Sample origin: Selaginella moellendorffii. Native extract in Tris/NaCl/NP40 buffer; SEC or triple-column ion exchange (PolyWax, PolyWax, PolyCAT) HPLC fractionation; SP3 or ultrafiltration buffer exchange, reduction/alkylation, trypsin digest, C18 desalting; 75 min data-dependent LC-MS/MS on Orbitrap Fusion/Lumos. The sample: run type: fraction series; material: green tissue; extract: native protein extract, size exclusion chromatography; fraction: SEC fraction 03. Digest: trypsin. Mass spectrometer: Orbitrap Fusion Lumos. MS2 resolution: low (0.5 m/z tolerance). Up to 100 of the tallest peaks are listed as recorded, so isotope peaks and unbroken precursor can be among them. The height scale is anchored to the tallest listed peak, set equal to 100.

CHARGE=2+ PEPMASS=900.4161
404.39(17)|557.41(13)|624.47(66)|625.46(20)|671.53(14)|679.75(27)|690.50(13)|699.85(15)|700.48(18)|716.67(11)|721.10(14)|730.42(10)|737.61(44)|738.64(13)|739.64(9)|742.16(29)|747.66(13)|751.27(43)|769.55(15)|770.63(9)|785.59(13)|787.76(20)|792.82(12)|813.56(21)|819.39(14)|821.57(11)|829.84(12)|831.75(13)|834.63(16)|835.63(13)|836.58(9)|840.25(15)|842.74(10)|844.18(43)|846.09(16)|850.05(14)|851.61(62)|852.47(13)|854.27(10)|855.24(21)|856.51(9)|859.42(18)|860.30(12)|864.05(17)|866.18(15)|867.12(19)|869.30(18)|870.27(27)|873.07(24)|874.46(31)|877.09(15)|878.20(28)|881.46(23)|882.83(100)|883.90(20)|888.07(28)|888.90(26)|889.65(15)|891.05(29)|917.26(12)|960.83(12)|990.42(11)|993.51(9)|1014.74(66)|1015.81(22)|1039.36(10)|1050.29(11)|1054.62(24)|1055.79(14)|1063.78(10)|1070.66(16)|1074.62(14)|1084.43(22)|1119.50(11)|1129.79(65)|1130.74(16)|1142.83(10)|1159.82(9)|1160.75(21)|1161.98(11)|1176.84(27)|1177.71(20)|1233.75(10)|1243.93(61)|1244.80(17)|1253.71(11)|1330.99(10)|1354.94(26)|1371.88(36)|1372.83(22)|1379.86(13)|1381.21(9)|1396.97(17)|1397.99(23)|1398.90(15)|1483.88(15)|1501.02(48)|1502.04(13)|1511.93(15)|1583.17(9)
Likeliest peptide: LWEQNDYNLGYDAAK [very strong]
Molecular formula: C81H114N20O27; Calculated monoisotopic mass: 1798.8162 Da; Precursor error: +0.8 ppm; Backbone bonds with an ion: 12 of 14; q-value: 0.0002; Observed mass: 1798.818 Da
Annotated peaks:
y4: 404.39
y6: 624.47
y7: 737.61
y8: 851.61
y9: 1014.74
y10: 1129.79
y11: 1243.93
y12: 1371.88
y13: 1501.02
y13²⁺: 751.27
y14²⁺: 844.18
b4: 557.41
b5: 671.53
b9: 1176.84
b10: 1233.75
b12: 1511.93
y8-NH3: 834.63
b6-NH3: 769.55
b11-NH3: 1379.86
y13-NH3 or a12: 1483.88
y6 isotope: 625.46
y7 isotope: 738.64
b6-NH3 isotope: 770.63
y8 isotope: 852.47
y9 isotope: 1015.81
y10 isotope: 1130.74
b9 isotope: 1177.71
y11 isotope: 1244.80
y12 isotope: 1372.83
y13 isotope: 1502.04